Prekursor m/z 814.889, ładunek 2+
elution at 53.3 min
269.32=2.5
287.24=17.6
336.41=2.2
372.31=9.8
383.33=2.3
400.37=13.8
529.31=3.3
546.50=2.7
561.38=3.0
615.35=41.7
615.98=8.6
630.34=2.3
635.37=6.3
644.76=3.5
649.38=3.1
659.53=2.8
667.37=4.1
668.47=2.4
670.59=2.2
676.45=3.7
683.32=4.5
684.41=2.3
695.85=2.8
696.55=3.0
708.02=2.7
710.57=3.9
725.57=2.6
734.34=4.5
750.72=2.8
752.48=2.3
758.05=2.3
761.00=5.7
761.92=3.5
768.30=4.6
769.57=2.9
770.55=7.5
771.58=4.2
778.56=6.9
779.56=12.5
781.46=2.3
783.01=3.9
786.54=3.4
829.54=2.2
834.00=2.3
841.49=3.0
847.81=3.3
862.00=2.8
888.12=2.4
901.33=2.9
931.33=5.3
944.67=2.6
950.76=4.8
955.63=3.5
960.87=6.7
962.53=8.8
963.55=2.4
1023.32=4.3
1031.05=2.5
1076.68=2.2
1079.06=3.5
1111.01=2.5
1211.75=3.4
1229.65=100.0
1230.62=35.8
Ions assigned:
- y12+, 1229.65
- y12++, 615.35
- y12+ iso1, 1230.62
- b3+, 287.24
- b4+, 400.37
- a4+, 372.31
- y9+, 962.53
- y6+, 635.37
- y7+, 734.34
- b7+, 667.37
- y12-H2O+, 1211.75
- b7-H2O+, 649.38
- y9+ iso1, 963.55
- b4-NH3+, 383.33
- y8-H2O+, 829.54
Peptide: NDGIPGLDLVDDGSNK
How sure: 90%
Calculated mass: 1627.7689 Da
Intensity explained: 59%
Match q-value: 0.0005
Measured neutral mass: 1627.763 Da

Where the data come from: The analysed material came from Drosophila melanogaster. Recorded for this sample: strain: S2; material: cells, immunoprecipitated gel band. The sample was digested using trypsin. Acquisition: CID on LTQ Orbitrap Elite. Expect fragment mass errors of up to 0.5 m/z.